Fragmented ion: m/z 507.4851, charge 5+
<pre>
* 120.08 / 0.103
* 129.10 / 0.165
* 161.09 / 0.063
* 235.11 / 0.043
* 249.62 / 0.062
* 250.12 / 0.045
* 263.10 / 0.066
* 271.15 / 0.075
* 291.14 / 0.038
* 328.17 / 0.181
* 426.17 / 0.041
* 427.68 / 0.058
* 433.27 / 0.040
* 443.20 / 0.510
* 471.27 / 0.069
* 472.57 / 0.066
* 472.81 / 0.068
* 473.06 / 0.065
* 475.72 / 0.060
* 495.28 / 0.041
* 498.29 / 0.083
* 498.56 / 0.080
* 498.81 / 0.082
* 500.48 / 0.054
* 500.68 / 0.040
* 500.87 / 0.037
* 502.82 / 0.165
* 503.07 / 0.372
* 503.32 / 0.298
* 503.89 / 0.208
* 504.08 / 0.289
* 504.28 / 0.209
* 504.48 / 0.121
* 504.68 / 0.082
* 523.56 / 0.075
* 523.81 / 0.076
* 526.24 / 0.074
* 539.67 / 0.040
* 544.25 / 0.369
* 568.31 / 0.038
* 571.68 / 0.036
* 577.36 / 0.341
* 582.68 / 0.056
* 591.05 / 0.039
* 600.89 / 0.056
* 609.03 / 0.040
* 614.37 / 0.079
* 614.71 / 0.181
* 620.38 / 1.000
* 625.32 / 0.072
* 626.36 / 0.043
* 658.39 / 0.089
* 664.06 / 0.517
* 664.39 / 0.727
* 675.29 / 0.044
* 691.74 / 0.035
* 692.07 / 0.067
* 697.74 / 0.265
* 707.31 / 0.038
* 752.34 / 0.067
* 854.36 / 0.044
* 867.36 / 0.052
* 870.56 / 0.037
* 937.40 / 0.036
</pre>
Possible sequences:
- RNGDTMEYRKKQRPLKIRML	90%
PTMs: none
Molecular formula: C108H189N37O29S2
Precursor error: -0.1 ppm
Matched intensity: 57%
Precursor neutral mass: 2532.389 Da
What each peak is:
<pre>
* 120.08 / 0.103 ?
* 129.10 / 0.165 ?
* 161.09 / 0.063 ?
* 235.11 / 0.043 ?
* 249.62 / 0.062 ?
* 250.12 / 0.045 ?
* 263.10 / 0.066 ?
* 271.15 / 0.075 b2
* 291.14 / 0.038 ?
* 328.17 / 0.181 b3
* 426.17 / 0.041 b4-NH3
* 427.68 / 0.058 ?
* 433.27 / 0.040 ?
* 443.20 / 0.510 b4
* 471.27 / 0.069 ?
* 472.57 / 0.066 ?
* 472.81 / 0.068 ?
* 473.06 / 0.065 ?
* 475.72 / 0.060 ?
* 495.28 / 0.041 ?
* 498.29 / 0.083 ?
* 498.56 / 0.080 ?
* 498.81 / 0.082 ?
* 500.48 / 0.054 ?
* 500.68 / 0.040 ?
* 500.87 / 0.037 ?
* 502.82 / 0.165 ?
* 503.07 / 0.372 ?
* 503.32 / 0.298 ?
* 503.89 / 0.208 ?
* 504.08 / 0.289 precursor-NH3^5
* 504.28 / 0.209 precursor-NH3^5 isotope
* 504.48 / 0.121 precursor-NH3^5 2nd isotope
* 504.68 / 0.082 precursor-NH3^5 3rd isotope
* 523.56 / 0.075 ?
* 523.81 / 0.076 ?
* 526.24 / 0.074 b5-H2O
* 539.67 / 0.040 ?
* 544.25 / 0.369 b5
* 568.31 / 0.038 ?
* 571.68 / 0.036 ?
* 577.36 / 0.341 y13+++
* 582.68 / 0.056 ?
* 591.05 / 0.039 ?
* 600.89 / 0.056 ?
* 609.03 / 0.040 ?
* 614.37 / 0.079 ?
* 614.71 / 0.181 ?
* 620.38 / 1.000 y14+++
* 625.32 / 0.072 ?
* 626.36 / 0.043 ?
* 658.39 / 0.089 ?
* 664.06 / 0.517 y15+++
* 664.39 / 0.727 y15+++ isotope
* 675.29 / 0.044 b6
* 691.74 / 0.035 ?
* 692.07 / 0.067 ?
* 697.74 / 0.265 y16+++
* 707.31 / 0.038 ?
* 752.34 / 0.067 ?
* 854.36 / 0.044 ?
* 867.36 / 0.052 ?
* 870.56 / 0.037 y7
* 937.40 / 0.036 ?
</pre>

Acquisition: The study covers Escherichia coli and Homo sapiens. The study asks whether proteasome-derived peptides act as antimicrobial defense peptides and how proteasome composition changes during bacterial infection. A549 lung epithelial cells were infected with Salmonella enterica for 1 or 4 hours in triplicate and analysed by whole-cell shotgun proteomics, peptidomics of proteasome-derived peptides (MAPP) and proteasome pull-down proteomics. Conditions of this sample: strain: A549; material: cells. The analysis was done without digesting the sample with a protease. Instrument = Orbitrap Exploris 480; fragmentation = HCD.